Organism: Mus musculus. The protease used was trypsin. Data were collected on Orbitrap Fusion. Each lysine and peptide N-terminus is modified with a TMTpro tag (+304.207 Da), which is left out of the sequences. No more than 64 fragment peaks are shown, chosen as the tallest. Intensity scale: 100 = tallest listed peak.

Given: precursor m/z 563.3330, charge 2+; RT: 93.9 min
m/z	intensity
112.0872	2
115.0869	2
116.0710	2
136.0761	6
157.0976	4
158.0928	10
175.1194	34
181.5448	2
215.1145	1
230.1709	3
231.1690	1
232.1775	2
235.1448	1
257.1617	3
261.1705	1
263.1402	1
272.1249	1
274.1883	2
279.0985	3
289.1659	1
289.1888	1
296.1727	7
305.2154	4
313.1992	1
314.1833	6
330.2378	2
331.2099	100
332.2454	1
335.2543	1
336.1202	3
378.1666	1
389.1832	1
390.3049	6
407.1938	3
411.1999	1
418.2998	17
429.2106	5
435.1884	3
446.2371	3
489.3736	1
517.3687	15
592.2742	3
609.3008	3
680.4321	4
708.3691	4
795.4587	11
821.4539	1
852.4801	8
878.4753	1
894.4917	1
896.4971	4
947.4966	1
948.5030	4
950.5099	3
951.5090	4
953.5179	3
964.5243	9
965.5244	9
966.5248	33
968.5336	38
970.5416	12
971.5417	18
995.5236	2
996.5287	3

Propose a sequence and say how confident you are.
LVYDGVR
Chance of being right: 0.99

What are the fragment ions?
175.1194 → y1
274.1883 → y2
331.2099 → y3
446.2371 → y4
609.3008 → y5
708.3691 → y6
418.2998 → b1
517.3687 → b2
680.4321 → b3
795.4587 → b4
852.4801 → b5
158.0928 → y1-NH3
257.1617 → y2-NH3
313.1992 → y3-H2O
314.1833 → y3-NH3
429.2106 → y4-NH3
592.2742 → y5-NH3
390.3049 → a1
489.3736 → a2
157.0976 → int. GV
235.1448 → int. VY-CO
263.1402 → int. VY
272.1249 → int. DGV
279.0985 → int. YD
336.1202 → int. YDG
378.1666 → int. VYD
435.1884 → int. VYDG
112.0872 → immonium R-NH3
136.0761 → immonium Y
305.2154 → tag ion

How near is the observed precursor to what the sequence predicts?
The theoretical value, m/z 563.3330, yields a relative error of 0.0 ppm.